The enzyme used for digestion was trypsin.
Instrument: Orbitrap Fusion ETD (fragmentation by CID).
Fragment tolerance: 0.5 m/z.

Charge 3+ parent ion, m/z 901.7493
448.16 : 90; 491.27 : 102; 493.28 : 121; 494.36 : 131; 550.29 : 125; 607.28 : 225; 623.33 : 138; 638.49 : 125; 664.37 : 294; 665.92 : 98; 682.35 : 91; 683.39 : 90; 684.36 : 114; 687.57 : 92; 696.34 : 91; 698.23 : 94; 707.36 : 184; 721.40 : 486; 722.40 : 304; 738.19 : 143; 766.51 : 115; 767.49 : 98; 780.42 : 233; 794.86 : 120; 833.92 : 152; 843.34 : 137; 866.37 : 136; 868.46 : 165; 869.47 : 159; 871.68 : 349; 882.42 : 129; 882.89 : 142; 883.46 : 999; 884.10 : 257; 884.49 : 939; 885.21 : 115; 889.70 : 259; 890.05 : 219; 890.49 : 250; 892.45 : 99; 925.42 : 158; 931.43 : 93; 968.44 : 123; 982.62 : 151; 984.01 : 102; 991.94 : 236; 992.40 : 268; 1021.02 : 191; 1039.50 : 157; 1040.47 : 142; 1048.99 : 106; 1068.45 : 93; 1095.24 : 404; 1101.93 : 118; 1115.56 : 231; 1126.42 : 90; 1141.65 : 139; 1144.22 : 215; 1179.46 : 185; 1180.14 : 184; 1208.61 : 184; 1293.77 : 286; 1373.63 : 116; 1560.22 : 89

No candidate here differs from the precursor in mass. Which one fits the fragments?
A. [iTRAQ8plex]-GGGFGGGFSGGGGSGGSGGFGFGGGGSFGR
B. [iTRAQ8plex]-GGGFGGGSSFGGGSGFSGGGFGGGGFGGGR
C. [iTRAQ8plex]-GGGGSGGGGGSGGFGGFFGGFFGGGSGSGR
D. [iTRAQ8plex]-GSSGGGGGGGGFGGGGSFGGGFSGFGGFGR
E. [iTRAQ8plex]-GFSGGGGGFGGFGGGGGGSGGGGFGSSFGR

Answer: B

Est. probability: 0.99
Ion assignments: 493.28 (y(5)), 550.29 (y(6)), 607.28 (y(7)), 623.33 (b(4)), 664.37 (y(8)), 665.92 (y(16)++), 721.40 (y(9)), 738.19 (y(18)++), 766.51 (y(19)++), 780.42 (b(16)-H2O++), 794.86 (y(20)++), 868.46 (y(10)), 890.05 (b(19)++), 925.42 (y(11)), 968.44 (b(9)), 982.62 (y(12)), 984.01 (y(24)++), 991.94 (b(21)++), 1039.50 (y(13)), 1048.99 (b(23)++), 1115.56 (b(10)), 1126.42 (y(14)), 1373.63 (b(14))